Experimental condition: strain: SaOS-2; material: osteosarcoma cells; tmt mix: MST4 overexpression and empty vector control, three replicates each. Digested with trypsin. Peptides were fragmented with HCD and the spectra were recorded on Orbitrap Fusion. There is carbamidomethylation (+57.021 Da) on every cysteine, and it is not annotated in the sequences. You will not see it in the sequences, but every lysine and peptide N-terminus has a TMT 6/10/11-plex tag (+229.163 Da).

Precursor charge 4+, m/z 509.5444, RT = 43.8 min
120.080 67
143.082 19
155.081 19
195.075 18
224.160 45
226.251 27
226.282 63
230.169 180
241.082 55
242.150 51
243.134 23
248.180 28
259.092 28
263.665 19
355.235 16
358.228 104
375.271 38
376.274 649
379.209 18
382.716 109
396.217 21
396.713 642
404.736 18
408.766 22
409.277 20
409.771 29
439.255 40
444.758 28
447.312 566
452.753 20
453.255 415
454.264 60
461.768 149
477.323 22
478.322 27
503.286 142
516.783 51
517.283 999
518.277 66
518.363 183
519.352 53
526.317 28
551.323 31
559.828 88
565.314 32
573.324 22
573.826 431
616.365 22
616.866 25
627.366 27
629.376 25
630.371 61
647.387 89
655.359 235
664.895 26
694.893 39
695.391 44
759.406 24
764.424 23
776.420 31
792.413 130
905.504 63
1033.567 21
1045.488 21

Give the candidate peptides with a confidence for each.
QPAEHLQLLEEAAK
Conf.: 99%

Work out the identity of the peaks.
y_1 = 376.274, y_2 = 447.312, y_2^2 = 224.160, y_4 = 647.387, b_1 = 358.228, b_3 = 526.317, b_4 = 655.359, b_5 = 792.413, b_5^2 = 396.713, b_6 = 905.504, b_6^2 = 453.255, b_7 = 1033.567, b_7^2 = 517.283, b_8^2 = 573.826, b_9^2 = 630.371, b_10^2 = 694.893, b_11^2 = 759.406, y_4-18 = 629.376, b_8-17^2 = 565.314, a_4 = 627.366, a_5 = 764.424, int. AA = 143.082, int. EE-18 = 241.082, int. LQ = 242.150, int. LE = 243.134, int. EE = 259.092, int. LQL = 355.235, int. HLQ = 379.209, tag ion = 230.169, b_10^2+i = 695.391

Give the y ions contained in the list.
y1, y2 and y4.